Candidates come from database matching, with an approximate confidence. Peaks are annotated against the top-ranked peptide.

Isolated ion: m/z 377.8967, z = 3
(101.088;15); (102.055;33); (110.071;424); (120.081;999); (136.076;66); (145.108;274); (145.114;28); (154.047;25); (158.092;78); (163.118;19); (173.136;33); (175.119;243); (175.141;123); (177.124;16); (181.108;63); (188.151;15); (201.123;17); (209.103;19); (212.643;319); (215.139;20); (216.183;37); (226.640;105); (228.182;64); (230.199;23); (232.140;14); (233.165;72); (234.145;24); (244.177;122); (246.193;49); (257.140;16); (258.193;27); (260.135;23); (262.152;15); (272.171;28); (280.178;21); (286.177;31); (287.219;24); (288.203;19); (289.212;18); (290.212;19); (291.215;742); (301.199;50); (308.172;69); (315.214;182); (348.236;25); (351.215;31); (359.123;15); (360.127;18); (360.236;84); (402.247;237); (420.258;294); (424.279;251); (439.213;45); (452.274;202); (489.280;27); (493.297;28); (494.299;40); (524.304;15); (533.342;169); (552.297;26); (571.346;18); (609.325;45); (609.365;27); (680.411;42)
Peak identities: 291.215 = y1, 420.258 = y2, 533.342 = y3, 680.411 = y4, 244.177 = b1, 315.214 = b2, 452.274 = b3, 226.640 = b3^2+, 402.247 = y2-H2O, 216.183 = a1, 287.219 = a2, 424.279 = a3, 181.108 = internal AH-CO, 209.103 = internal AH, 102.055 = E immonium, 110.071 = H immonium, 120.081 = F immonium, 145.108 = whole tag
ID: [iTRAQ4plex]-VAHFLEK[iTRAQ4plex] 0.98
Molecular formula: C48[13C]6H86N12[15N]2O12
Monoisotopic mass: 1130.6692 Da
Precursor error: -0.8 ppm
Share of listed intensity explained: 67%
Backbone bonds with an ion: 6 of 6
From protein: Coatomer subunit beta' (Copb2, O55029)
Location: 621-627
Taxon: Mus musculus
Precursor neutral mass: 1130.668 Da
Residues whose order the peaks leave open: none

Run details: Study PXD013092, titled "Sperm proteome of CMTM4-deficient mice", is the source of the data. The sample was sourced from Mus musculus. For digestion, trypsin was used. Source instrument: Q Exactive.